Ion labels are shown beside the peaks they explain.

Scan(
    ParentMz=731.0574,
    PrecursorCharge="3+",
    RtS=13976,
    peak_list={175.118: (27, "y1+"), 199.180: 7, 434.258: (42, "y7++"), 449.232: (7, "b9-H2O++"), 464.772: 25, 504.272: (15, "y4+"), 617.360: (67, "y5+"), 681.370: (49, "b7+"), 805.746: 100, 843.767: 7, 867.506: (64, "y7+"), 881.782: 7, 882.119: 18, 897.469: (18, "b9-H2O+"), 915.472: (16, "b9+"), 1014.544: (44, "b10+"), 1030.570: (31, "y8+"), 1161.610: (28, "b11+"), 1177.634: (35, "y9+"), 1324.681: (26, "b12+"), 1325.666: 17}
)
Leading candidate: RGLPAADFSVFYHLLSIER (90%)
Modifications: none | Theoretical neutral mass: 2190.1586 Da | Backbone bonds with an ion: 8 of 18 | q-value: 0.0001 | From protein: NADH-quinone oxidoreductase subunit C/D (nuoC, Q88FH5) | Residues: 83-101 | Organism: Pseudomonas putida

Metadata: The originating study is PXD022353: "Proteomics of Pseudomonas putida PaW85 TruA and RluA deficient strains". Source organism: Pseudomonas putida KT2440. Proteins were cut into peptides with trypsin. The mass spectrometer was LTQ Orbitrap XL.